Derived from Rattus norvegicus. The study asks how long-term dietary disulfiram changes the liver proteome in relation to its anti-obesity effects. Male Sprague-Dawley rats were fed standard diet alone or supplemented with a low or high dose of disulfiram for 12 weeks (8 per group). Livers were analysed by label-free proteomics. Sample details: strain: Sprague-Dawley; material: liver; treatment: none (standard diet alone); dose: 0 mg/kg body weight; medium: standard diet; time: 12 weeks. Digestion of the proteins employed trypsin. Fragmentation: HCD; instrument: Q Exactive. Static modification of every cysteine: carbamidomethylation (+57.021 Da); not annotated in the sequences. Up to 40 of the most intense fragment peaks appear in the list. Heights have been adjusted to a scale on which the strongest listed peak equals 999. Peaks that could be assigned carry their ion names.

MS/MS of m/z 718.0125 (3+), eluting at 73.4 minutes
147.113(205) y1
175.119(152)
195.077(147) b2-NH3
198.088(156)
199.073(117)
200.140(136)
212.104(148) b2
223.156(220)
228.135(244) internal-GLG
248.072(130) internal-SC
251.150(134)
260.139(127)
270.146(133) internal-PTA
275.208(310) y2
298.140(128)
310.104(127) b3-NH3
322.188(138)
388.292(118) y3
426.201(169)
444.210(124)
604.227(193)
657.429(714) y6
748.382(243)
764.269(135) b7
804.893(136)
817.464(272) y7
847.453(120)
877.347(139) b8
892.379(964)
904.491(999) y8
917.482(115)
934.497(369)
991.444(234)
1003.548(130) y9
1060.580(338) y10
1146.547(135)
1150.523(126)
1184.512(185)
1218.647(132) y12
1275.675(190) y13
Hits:
1. NPDGYCGLGGTGVSCPTAIKK, 0.99
Modified residues: only the fixed ones
Precursor mass error: +3.2 ppm
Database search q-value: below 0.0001
Protein: Mitochondrial peptide methionine sulfoxide reductase (Msra, Q923M1)
Protein's organism: Rattus norvegicus
Residues whose order the peaks leave open: N1-P2, D3-G7, G10-T11, P16-A18